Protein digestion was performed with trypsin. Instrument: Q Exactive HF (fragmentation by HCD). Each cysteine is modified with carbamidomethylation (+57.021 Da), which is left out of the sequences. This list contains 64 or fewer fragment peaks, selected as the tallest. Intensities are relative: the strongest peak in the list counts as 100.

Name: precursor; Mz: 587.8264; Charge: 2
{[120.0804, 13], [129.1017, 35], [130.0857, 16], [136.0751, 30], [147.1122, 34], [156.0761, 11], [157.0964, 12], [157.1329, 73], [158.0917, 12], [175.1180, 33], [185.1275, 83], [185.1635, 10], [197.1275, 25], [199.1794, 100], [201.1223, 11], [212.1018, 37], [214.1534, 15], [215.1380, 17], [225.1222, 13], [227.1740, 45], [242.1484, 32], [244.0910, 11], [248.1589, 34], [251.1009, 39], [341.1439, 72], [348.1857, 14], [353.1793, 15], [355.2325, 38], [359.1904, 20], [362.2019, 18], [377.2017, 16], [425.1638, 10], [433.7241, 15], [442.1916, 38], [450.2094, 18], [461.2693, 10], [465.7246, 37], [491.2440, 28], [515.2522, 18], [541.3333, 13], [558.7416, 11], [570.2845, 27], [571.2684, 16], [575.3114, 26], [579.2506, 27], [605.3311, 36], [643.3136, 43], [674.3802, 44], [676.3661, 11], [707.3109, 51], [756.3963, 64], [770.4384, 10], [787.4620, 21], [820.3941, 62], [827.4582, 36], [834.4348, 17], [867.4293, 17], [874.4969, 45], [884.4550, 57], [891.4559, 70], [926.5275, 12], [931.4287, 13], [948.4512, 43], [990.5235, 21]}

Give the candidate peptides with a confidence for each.
ALVGGTAPM(+15.99)TIK
Certainty: 99%

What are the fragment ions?
* 147.11 = y(1)
* 605.33 = y(5)
* 676.37 = y(6)
* 834.43 = y(8)
* 891.46 = y(9)
* 990.52 = y(10)
* 185.13 = b(2)
* 129.10 = y(1)-H2O
* 130.09 = y(1)-NH3
* 541.33 = y(5)-CH4SO
* 770.44 = y(8)-CH4SO
* 827.46 = y(9)-CH4SO
* 926.53 = y(10)-CH4SO
* 157.13 = a(2)
Likely co-fragmented peptide: LLQLQEQM(+15.99)R (2+, m/z 587.81): y(1) 175.12, b(2) 227.17, b(3) 355.23, y(3) 450.21, y(4) 579.25, y(5) 707.31, y(6) 820.39, y(7) 948.45